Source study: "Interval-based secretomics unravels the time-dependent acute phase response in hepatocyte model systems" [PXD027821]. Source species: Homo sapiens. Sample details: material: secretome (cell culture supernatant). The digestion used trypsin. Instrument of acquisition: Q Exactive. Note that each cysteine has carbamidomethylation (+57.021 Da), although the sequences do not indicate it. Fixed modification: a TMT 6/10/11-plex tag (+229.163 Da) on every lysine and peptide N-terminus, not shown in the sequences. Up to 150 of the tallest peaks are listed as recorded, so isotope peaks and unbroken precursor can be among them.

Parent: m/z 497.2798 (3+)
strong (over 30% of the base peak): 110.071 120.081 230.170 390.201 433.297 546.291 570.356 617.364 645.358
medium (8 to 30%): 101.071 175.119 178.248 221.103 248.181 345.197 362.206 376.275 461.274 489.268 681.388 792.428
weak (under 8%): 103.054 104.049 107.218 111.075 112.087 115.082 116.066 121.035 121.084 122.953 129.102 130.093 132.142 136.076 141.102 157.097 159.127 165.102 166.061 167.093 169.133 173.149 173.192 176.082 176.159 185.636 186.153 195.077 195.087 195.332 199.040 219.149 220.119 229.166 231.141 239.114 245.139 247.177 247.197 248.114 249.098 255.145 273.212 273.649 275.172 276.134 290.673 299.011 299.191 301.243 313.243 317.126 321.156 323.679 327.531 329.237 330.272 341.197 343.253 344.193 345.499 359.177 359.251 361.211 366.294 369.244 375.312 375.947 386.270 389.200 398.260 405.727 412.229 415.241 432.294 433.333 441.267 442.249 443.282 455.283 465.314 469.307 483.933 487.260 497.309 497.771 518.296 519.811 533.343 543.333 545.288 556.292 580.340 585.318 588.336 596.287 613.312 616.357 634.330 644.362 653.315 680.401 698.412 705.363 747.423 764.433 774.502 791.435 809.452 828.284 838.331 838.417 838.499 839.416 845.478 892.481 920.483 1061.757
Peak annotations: 376.275 [y1 +K]; 433.297 [y2 +G]; 570.356 [y3 +H]; 698.412 [y4 +Q]; 845.478 [y5 +F]; 390.201 [b1 +C]; 489.268 [b2 +V]; 546.291 [b3 +G]; 645.358 [b4 +V]; 792.428 [b5 +F]; 920.483 [b6 +Q]; 359.251 [y1-NH3]; 680.401 [y4-H2O]; 681.388 [y4-NH3]; 341.197 [y4-NH3++]; 362.206 [a1]; 461.274 [a2]; 518.296 [a3]; 617.364 [a4]; 764.433 [a5]; 129.102 [int VG-CO]; 157.097 [int VG]; 167.093 [int HG-CO]; 195.087 [int HG]; 276.134 [int FQ]; 101.071 [immonium Q]; 110.071 [immonium H]; 120.081 [immonium F]; 230.170 [intact tag]; 111.075 [immonium H iso1]; 121.084 [immonium F iso1]
Possible peptides: {"CVGVFQHGK": "probable, 90%"}
PTMs: only the fixed ones
Chemical formula: C61[13C]8H110N16[15N]2O16S
Theoretical neutral mass: 1488.8277 Da
Intensity explained: 71%
Backbone bonds with an ion: 8 of 8
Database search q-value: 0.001
Order taken from the database: none